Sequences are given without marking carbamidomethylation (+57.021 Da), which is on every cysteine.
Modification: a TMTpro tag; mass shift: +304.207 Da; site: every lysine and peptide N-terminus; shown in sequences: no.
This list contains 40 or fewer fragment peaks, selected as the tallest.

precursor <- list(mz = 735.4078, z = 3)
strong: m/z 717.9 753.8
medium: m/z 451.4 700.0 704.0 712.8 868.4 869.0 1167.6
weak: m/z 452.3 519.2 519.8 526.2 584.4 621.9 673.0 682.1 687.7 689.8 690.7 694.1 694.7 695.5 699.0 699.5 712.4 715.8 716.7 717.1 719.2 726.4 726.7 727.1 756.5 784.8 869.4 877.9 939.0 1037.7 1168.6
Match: VDFDGTEVPVFGSVK
Certainty: good
Mods: only the fixed ones; Elemental formula: C89[13C]14H160N18[15N]4O30; Monoisotopic mass: 2203.2022 Da; Share of listed intensity explained: 24%; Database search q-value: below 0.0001; Taxon: Streptomyces formicae; Measured neutral mass: 2203.202 Da; Residues whose order the peaks leave open: V1-D4, G5-V8, P9-F11, G12-V14
Marked peaks: 451.4 y1, 452.3 y1 13C, 584.4 b8++, 694.7 y4, 712.8 y11++, 868.4 b14-H2O++, 1037.7 y7, 1167.6 b8, 1168.6 b8 13C

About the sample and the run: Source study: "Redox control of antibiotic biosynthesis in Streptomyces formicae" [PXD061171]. This one is from Streptomyces formicae. Sample conditions: material: whole-cell biomass; medium: SFM agar; time: 5 days growth. Proteolytic enzyme: trypsin. The fragmentation method was CID, and the measurements were made on Orbitrap Eclipse. MS2 resolution: low (0.5 m/z tolerance).